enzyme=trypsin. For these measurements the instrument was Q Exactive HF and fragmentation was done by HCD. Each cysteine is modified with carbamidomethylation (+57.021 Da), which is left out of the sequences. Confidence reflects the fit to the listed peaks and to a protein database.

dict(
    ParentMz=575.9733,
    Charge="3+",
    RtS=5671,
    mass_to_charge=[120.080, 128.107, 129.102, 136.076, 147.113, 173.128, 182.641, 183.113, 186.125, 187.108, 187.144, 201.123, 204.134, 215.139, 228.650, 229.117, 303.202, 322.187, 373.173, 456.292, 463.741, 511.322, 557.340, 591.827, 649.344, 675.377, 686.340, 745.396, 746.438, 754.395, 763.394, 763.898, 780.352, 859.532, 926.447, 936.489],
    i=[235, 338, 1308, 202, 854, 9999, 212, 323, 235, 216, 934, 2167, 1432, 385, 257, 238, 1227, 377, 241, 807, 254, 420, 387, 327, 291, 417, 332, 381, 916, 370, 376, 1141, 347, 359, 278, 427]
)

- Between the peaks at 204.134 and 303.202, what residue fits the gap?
  That is a gap of 99.068, so it matches valine (V) (residue mass 99.068).

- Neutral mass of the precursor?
  Evaluating 3 × (m/z − 1.00728) gives 1724.898 Da.

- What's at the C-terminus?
  Lysine, i.e. K.

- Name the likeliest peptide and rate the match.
  SIEVDGEHITTQIVGK
Confidence: high
Next best: none

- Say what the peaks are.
    147.113 y1+ +K
  204.134 y2+ +G
  303.202 y3+ +V
  746.438 y7+
  859.532 y8+ +I
  591.827 y11++ +GEH
  649.344 y12++ +D
  763.394 y14++ +EV
  201.123 b2+ +SI
  129.102 y1-H2O+
  186.125 y2-H2O+
  187.108 y2-NH3+
  754.395 y14-H2O++
  183.113 b2-H2O+
  173.128 a2+
  187.144 internal-IT-CO
  215.139 internal-IT
  229.117 internal-EV

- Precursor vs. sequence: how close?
  Calculated m/z 575.9721 implies an error of +2.1 ppm.

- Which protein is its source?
  Propionyl-CoA carboxylase alpha chain, mitochondrial (pcca-1, Q19842), residues 601 to 616.

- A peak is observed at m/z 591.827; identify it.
  For m/z 591.827, the assignment is y11++: the last 11 residues (GEHITTQIVGK), charge 2+.